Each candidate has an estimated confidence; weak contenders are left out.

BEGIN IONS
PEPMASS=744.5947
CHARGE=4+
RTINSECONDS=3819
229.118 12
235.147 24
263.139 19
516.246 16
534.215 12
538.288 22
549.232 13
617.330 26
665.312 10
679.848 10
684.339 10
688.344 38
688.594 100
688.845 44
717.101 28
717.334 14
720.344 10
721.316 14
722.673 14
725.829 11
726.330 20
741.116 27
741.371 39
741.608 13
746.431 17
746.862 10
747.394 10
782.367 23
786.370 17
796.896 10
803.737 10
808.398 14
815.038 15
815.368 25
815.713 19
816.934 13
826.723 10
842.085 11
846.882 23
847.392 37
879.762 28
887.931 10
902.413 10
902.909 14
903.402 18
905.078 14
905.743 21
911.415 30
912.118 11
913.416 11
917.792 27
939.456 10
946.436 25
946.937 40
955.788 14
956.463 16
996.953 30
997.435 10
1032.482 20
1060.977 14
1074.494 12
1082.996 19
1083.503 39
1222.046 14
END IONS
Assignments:
- 786.370: y7
- 725.829: y12++
- 782.367: y13++ +L
- 846.882: y14++ +E
- 946.436: y16++ +AQ
- 996.953: y17++ +T
- 1032.482: y18++ +A
- 1082.996: y19++ +T
- 1222.046: y21++ +DY
- 815.038: y21+++
- 905.078: y24+++ +GNV
- 263.139: b2 +YV
- 902.413: y15-NH3++
- 1074.494: y19-NH3++
- 516.246: b5-NH3
- 235.147: a2
- 815.368: y21+++ isotope
- 902.909: y15-NH3++ isotope
- 946.937: y16++ isotope
- 1083.503: y19++ isotope
Suggested sequence: YVGNVDYTATAQELENHFHGC(+57.02)GSIHR
Estimated probability: 90%
Modifications: carbamidomethylation on C21 | Precursor error: +2.7 ppm | Matched intensity: 32% | Cleavages seen: 10 of 25 | Precursor neutral mass: 2974.350 Da | Order taken from the database: Y1-V2, G3-V5, D6-Y7, A11-Q12, E15-H19, G20-R26

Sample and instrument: Origin (species): Adineta vaga. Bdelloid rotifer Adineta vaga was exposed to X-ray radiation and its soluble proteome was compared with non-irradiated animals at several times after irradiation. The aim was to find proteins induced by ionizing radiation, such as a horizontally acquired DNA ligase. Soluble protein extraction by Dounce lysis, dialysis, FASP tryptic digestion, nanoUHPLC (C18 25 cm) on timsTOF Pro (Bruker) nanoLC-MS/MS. Experimental condition: material: whole animal soluble protein extract. The digesting enzyme was trypsin. Data acquired on timsTOF Pro.